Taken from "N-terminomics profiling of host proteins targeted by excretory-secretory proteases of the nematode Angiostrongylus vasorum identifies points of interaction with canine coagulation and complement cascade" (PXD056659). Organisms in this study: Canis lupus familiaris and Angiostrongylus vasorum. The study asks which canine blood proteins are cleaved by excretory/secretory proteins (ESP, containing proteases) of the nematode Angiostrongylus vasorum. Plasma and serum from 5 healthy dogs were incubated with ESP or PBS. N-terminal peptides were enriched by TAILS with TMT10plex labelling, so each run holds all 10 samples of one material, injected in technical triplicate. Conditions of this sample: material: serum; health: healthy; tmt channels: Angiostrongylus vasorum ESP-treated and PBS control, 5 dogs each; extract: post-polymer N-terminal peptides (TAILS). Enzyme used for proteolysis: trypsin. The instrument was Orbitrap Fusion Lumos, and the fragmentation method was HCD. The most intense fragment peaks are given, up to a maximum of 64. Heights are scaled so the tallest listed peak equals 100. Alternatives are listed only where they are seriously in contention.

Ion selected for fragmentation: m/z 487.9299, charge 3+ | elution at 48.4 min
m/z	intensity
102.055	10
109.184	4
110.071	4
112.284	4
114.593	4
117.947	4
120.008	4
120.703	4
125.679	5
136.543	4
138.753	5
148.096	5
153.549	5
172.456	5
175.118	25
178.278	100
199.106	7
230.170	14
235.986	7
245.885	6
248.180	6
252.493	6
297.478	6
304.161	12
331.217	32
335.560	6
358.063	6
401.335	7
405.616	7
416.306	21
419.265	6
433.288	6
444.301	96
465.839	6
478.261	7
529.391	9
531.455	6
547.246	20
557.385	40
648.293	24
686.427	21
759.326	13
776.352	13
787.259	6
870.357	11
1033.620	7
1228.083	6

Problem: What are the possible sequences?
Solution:
* (tmt)-TLIEQTNEER (99%)

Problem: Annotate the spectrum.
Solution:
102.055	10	imm E
109.184	4	none
110.071	4	none
112.284	4	none
114.593	4	none
117.947	4	none
120.008	4	none
120.703	4	none
125.679	5	none
136.543	4	none
138.753	5	none
148.096	5	none
153.549	5	none
172.456	5	none
175.118	25	y1
178.278	100	none
199.106	7	none
230.170	14	cleaved tag
235.986	7	none
245.885	6	none
248.180	6	none
252.493	6	none
297.478	6	none
304.161	12	y2
331.217	32	b1
335.560	6	none
358.063	6	none
401.335	7	none
405.616	7	none
416.306	21	a2
419.265	6	none
433.288	6	none
444.301	96	b2
465.839	6	none
478.261	7	none
529.391	9	a3
531.455	6	none
547.246	20	y4
557.385	40	b3
648.293	24	y5
686.427	21	b4
759.326	13	y6-NH3
776.352	13	y6
787.259	6	none
870.357	11	none
1033.620	7	none
1228.083	6	none

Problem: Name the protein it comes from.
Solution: Clusterin (CLU, P25473, Canis lupus), residues 58 to 67.